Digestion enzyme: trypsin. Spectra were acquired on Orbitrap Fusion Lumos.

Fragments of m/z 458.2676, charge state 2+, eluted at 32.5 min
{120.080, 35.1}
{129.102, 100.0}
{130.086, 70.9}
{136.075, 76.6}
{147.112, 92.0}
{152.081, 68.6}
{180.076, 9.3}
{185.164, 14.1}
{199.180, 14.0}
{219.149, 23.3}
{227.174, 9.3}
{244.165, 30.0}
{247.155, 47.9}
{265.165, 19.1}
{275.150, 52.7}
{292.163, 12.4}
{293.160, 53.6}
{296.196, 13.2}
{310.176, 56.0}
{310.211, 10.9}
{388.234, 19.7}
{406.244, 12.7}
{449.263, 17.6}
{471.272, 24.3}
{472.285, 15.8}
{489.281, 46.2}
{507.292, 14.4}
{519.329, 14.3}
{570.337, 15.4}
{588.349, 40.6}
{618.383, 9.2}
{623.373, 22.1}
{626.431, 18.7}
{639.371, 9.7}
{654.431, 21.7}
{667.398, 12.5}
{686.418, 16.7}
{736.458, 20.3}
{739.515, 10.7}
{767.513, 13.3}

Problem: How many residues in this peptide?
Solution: Residues: 7.

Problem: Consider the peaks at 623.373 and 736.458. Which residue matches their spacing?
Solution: The gap is 113.085, which matches leucine or isoleucine (L/I), residue mass 113.084.

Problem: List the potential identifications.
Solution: (ac)-HLITVYK
Match probability: 0.90

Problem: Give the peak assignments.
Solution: 129.10 [y1-H2O], 130.09 [y1-NH3], 136.08 [Imm-Y], 147.11 [y1], 152.08 [a1], 180.08 [b1], 199.18 [int. LI-CO], 227.17 [int. LI], 265.17 [a2], 275.15 [b2-H2O], 292.16 [y2-H2O], 293.16 [b2], 310.18 [y2], 388.23 [b3-H2O], 406.24 [b3], 449.26 [precursor-H2O²⁺], 489.28 [b4-H2O], 507.29 [b4], 588.35 [b5-H2O], 623.37 [y5], 736.46 [y6]